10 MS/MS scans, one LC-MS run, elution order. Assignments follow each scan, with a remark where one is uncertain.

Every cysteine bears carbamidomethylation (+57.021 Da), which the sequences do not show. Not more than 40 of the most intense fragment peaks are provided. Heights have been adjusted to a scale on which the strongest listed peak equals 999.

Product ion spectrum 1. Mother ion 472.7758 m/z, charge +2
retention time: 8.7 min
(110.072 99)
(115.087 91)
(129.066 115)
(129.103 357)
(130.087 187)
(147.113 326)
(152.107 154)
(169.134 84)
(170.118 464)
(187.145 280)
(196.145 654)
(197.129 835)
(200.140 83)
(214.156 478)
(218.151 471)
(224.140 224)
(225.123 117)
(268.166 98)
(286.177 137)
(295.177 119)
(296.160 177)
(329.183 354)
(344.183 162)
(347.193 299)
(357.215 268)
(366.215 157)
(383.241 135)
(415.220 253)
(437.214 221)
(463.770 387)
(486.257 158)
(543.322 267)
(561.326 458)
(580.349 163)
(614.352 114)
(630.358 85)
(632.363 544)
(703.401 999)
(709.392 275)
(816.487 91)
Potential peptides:
  QLAAK(hib)EAK | 0.90
Molecular formula: C41H73N11O14
Observed mass: 943.537 Da
Peak assignments: 703.40 (y6+), 632.36 (y5+), 214.16 (a2+), 218.15 (y2+), 561.33 (y4+), 463.77 (p-H2O++), 129.10 (y1-H2O+), 329.18 (y3-H2O+), 147.11 (y1+), 347.19 (y3+), 709.39 (b6-H2O+), 357.22 (internal AAK(hib)), 415.22 (internal AK(hib)E), 224.14 (b2-H2O+), 130.09 (y1-NH3+), 296.16 (b3-NH3+), 580.35 (b5-H2O+), 344.18 (internal K(hib)E), 486.26 (internal AAK(hib)E), 366.22 (b4-H2O+), 286.18 (internal AK(hib)), 295.18 (b3-H2O+), 225.12 (b2-NH3+), 614.35 (y5-H2O+), 816.49 (y7+), 200.14 (y2-H2O+)

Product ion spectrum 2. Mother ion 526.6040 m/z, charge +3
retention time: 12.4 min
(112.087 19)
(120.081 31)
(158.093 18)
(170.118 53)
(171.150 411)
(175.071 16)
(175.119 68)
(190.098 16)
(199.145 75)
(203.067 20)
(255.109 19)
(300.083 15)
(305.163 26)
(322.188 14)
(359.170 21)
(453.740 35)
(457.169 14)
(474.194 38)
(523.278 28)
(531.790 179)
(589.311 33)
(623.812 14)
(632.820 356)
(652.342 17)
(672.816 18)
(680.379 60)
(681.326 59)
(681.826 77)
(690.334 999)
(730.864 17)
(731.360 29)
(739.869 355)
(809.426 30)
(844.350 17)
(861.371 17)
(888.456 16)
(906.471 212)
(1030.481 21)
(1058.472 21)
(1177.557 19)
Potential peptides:
  VVDSDRPEGSK(hib)FR | 0.80
Observed mass: 1576.790 Da
Peak assignments: 690.33 (y11++), 171.15 (a2+), 632.82 (y10++), 739.87 (y12++), 906.47 (y7+), 531.79 (y8++), 681.83 (y11-NH3++), 199.15 (b2+), 175.12 (y1+), 680.38 (y5+), 681.33 (y11-H2O++), 474.19 (internal DSDR), 453.74 (y7++), 120.08 (F immonium), 809.43 (y6+), 731.36 (y12-NH3++), 523.28 (y8-NH3++), 305.16 (y2-NH3+), 359.17 (internal SDR), 203.07 (internal DS), 112.09 (R-NH3 immonium), 158.09 (y1-NH3+), 730.86 (y12-H2O++), 888.46 (y7-H2O+), 175.07 (internal DS-CO), 322.19 (y2+), 623.81 (y10-H2O++)

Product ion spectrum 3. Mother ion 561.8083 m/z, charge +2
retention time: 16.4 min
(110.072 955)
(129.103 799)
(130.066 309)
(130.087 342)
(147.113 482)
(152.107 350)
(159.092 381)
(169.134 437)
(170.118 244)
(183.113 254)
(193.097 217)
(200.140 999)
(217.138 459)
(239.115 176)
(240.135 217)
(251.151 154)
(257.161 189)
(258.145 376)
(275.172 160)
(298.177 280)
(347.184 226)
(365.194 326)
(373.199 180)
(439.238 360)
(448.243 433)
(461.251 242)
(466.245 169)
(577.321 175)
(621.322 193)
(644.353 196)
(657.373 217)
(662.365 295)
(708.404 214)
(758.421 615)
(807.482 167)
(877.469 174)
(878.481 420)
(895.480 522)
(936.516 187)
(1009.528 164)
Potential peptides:
  IMSK(hib)TTLDK | 0.75
Observed mass: 1121.602 Da
Peak assignments: 129.10 (y1-H2O+), 147.11 (y1+), 217.14 (a2+), 878.48 (y7+), 130.09 (y1-NH3+), 577.32 (y5+), 1009.53 (y8+)

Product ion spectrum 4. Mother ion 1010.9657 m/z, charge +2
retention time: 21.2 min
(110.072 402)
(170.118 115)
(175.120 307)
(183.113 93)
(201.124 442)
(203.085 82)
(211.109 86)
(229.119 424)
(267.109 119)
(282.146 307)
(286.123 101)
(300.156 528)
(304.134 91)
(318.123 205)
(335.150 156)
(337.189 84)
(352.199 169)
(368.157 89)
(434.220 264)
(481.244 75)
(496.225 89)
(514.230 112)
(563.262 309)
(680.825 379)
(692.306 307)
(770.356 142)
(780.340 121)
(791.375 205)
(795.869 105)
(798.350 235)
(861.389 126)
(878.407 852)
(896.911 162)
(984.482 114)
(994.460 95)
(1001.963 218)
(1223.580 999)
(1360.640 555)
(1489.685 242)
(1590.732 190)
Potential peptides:
  EVAMTEHK(hib)MSVEEVCR | 0.90
Molecular formula: C82H137N23O30S3
Observed mass: 2019.917 Da
Peak assignments: 1223.58 (y9+), 878.41 (y7+), 1360.64 (y10+), 300.16 (b3+), 201.12 (a2+), 229.12 (b2+), 110.07 (H immonium), 680.83 (y10++), 563.26 (y4+), 282.15 (b3-H2O+), 175.12 (y1+), 692.31 (y5+), 434.22 (y3+), 1489.69 (y11+), 798.35 (b7+), 1001.96 (p-H2O++), 318.12 (y2-NH3+), 791.38 (y6+), 1590.73 (y12+), 352.20 (internal HK(hib)), 896.91 (y14++), 335.15 (y2+), 770.36 (a7+), 861.39 (y13++), 780.34 (b7-H2O+), 267.11 (internal EH), 514.23 (b5-H2O+), 795.87 (y12++), 286.12 (internal AMT-H2O), 304.13 (internal AMT), 368.16 (internal TEH), 496.23 (y8-H2O++), 211.11 (b2-H2O+), 203.09 (internal AM), 481.24 (internal EHK(hib))

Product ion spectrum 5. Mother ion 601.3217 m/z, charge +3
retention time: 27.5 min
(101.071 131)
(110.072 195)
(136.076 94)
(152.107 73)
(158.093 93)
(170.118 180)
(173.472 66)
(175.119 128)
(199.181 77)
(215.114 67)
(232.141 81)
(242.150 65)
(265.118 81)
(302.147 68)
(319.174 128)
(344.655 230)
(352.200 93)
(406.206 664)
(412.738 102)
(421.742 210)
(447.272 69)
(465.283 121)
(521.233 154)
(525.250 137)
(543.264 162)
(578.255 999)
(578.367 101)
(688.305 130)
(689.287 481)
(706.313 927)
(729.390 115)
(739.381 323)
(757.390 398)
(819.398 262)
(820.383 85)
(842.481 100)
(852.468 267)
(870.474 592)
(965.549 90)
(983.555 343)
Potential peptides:
  EYLHK(hib)LLIQGDSSGR | 0.90
Molecular formula: C79H128N22O26
Observed mass: 1800.943 Da
Peak assignments: 578.26 (y6+), 706.31 (y7+), 406.21 (y4+), 870.47 (b6+), 689.29 (y7-NH3+), 757.39 (b5+), 983.56 (b7+), 739.38 (b5-H2O+), 852.47 (b6-H2O+), 819.40 (y8+), 344.66 (y7-H2O++), 110.07 (H immonium), 521.23 (y5+), 525.25 (b4-H2O+), 101.07 (Q immonium), 688.31 (y7-H2O+), 175.12 (y1+), 319.17 (y3+), 465.28 (internal LHK(hib)), 729.39 (a5+), 578.37 (internal LHK(hib)L), 842.48 (a6+), 136.08 (Y immonium), 352.20 (internal HK(hib)), 158.09 (y1-NH3+), 965.55 (b7-H2O+), 232.14 (y2+), 265.12 (a2+), 302.15 (y3-NH3+), 215.11 (y2-NH3+), 242.15 (internal IQ)

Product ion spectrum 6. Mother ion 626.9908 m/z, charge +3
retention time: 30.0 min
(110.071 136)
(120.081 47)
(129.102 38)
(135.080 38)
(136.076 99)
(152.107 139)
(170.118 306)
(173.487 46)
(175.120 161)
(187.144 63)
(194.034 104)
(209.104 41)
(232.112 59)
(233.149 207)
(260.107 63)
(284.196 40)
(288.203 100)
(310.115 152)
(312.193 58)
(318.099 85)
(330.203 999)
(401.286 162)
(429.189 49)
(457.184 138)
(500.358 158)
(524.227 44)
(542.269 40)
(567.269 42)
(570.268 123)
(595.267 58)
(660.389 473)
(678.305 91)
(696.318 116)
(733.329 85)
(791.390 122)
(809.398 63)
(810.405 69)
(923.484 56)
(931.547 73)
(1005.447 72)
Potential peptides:
  GDHFLYTNGK(hib)CVILR | 0.90
Molecular formula: C84H131N23O24S
Observed mass: 1877.951 Da
Peak assignments: 660.39 (y5+), 401.29 (y3+), 175.12 (y1+), 500.36 (y4+), 310.12 (b3+), 457.18 (b4+), 110.07 (H immonium), 570.27 (b5+), 288.20 (y2+), 136.08 (Y immonium), 733.33 (b6+), 931.55 (y7+), 1005.45 (b9+), 429.19 (a4+), 120.08 (F immonium), 542.27 (a5+)

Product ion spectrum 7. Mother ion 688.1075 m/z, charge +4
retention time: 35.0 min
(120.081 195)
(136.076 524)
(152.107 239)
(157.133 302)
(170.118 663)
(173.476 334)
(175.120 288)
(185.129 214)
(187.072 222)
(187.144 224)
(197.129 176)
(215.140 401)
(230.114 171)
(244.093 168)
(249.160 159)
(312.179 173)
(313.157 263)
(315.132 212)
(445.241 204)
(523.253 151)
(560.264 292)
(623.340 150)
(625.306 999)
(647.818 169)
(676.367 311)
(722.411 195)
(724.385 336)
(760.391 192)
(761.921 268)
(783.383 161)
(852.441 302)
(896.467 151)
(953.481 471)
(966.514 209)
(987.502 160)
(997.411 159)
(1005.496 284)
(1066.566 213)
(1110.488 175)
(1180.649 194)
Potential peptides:
  ALIPHCSEGK(hib)DLYILTGAVPSEHR | 0.35
Observed mass: 2748.401 Da
Peak assignments: 625.31 (y5+), 136.08 (Y immonium), 953.48 (y9+), 157.13 (a2+), 852.44 (y8+), 175.12 (y1+), 313.16 (y5++), 185.13 (b2+), 1066.57 (y10+), 312.18 (y2+), 230.11 (internal TGA)

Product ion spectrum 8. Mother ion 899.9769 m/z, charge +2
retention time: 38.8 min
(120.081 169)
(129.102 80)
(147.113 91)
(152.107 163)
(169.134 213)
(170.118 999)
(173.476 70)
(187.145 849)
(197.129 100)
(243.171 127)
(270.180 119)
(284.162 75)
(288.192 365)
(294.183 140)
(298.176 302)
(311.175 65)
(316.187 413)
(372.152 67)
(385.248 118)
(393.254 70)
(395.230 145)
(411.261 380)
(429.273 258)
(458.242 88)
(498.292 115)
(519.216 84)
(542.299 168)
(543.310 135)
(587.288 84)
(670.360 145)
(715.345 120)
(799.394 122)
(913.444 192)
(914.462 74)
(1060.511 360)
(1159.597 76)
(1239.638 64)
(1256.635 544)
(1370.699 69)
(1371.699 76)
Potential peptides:
  K(hib)TLNPVFNEQFTFK | 0.90
Molecular formula: C85H127N19O24
Observed mass: 1797.939 Da
Peak assignments: 187.15 (a1+), 1256.64 (y10+), 316.19 (b2+), 411.26 (b3-H2O+), 288.19 (a2+), 1060.51 (y8+), 298.18 (b2-H2O+), 429.27 (b3+), 169.13 (internal PV-CO), 913.44 (y7+), 120.08 (F immonium), 542.30 (y4+), 670.36 (y5+), 395.23 (y3+), 294.18 (y2+), 543.31 (b4+), 799.39 (y6+), 715.35 (internal PVFNEQ), 197.13 (internal PV), 147.11 (y1+), 458.24 (internal NPVF), 587.29 (internal PVFNE), 129.10 (y1-H2O+), 372.15 (internal NEQ), 311.18 (internal NPV), 1239.64 (b10-H2O+)

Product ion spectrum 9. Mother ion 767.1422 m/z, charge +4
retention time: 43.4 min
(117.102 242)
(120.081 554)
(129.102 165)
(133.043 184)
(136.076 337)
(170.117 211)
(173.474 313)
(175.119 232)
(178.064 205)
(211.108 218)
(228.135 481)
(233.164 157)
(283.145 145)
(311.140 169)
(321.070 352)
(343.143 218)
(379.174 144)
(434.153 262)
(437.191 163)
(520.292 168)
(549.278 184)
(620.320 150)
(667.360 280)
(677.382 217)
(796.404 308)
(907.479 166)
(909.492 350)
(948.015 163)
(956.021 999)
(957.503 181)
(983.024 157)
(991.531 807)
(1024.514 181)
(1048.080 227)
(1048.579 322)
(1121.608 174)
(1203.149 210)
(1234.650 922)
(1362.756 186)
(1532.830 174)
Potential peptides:
  VQCCLYFIAPSGHGLKPLDIEFMK(hib)R | 0.90
Molecular formula: C139H217N35O37S3
Observed mass: 3064.540 Da
Peak assignments: 956.02 (y16++), 1234.65 (y9+), 991.53 (y17++), 120.08 (F immonium), 228.14 (b2+), 321.07 (internal CC), 909.49 (y6+), 136.08 (Y immonium), 1048.58 (y18++ M+1), 796.40 (y5+), 667.36 (y4+), 434.15 (internal CCL), 175.12 (y1+), 1048.08 (y18++), 211.11 (b2-NH3+), 1203.15 (y20++), 1362.76 (y10+), 549.28 (internal PSGHGL), 133.04 (C(cam) immonium), 1024.51 (y7+), 1121.61 (y19++), 311.14 (internal YF), 520.29 (y3+), 907.48 (y15++), 983.02 (y17-NH3++), 283.15 (internal YF-CO), 379.17 (internal PSGH)

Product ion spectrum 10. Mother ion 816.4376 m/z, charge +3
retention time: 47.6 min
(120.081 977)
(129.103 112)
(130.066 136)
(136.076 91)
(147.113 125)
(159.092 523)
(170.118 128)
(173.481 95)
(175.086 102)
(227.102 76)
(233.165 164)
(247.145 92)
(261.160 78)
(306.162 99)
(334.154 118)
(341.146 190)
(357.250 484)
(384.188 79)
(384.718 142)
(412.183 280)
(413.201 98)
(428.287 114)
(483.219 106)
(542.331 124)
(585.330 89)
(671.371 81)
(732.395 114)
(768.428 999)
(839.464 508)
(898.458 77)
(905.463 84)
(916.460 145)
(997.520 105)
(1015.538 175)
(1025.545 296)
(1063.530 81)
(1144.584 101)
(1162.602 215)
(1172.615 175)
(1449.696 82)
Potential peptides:
  ESK(hib)KEDLVFIFWAPENAPLK | 0.70
  ESKK(hib)EDLVFIFWAPENAPLK | 0.15
The doubt is over which residue is modified.
Observed mass: 2446.291 Da
Peak assignments for the first candidate: 768.43 (y7+), 120.08 (F immonium), 159.09 (W immonium), 839.46 (y8+), 357.25 (y3+), 1025.55 (y9+), 412.18 (internal APEN), 1162.60 (b9+), 341.15 (internal PEN), 1172.62 (y10+), 1015.54 (b8+), 233.17 (internal FI-CO), 916.46 (b7+), 384.72 (y7++), 147.11 (y1+), 542.33 (y5+), 334.15 (internal FW), 428.29 (y4+), 129.10 (y1-H2O+), 997.52 (b8-H2O+), 1144.58 (b9-H2O+), 306.16 (internal FW-CO), 413.20 (b3-H2O+), 247.15 (internal VF), 671.37 (y6+), 261.16 (internal FI), 898.46 (b7-H2O+), 227.10 (internal PE)

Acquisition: Source organism: Mus musculus. For digestion, trypsin was used. Recorded with HCD fragmentation (instrument: Q Exactive Plus).